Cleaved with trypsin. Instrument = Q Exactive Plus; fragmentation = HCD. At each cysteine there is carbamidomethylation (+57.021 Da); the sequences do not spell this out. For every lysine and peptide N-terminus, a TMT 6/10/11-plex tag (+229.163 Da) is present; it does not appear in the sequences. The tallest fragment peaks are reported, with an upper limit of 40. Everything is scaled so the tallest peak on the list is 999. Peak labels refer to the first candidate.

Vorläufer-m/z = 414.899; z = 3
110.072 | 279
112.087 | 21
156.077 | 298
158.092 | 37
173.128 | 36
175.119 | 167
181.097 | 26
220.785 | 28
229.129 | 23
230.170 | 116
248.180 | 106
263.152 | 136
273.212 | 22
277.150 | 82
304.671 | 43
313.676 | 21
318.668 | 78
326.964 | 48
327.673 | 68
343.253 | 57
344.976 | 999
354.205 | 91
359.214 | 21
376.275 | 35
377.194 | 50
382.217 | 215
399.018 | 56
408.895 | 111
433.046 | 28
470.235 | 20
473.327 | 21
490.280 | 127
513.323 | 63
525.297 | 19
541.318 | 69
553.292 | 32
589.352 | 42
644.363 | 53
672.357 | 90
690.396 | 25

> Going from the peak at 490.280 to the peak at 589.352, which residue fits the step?
The spacing of 99.072 matches valine (V), whose residue mass is 99.068.

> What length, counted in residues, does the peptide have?
9 amino acid residues.

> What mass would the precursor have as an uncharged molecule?
(m/z − 1.00728) × 3 = 1241.675 Da.

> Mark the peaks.
* 175.119 = y1
* 377.194 = y3
* 490.280 = y4
* 589.352 = y5
* 690.396 = y6
* 359.214 = b1
* 553.292 = b3
* 277.150 = b3(2+)
* 327.673 = b4(2+)
* 158.092 = y1-17
* 229.129 = y2-17
* 318.668 = b4-18(2+)
* 525.297 = a3
* 408.895 = precursor-18(3+)
* 110.072 = H immonium
* 112.087 = R-17 immonium
* 230.170 = tag ion

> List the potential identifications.
EGHTVLMAR [almost certain]

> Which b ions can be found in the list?
b1, b3 and b4.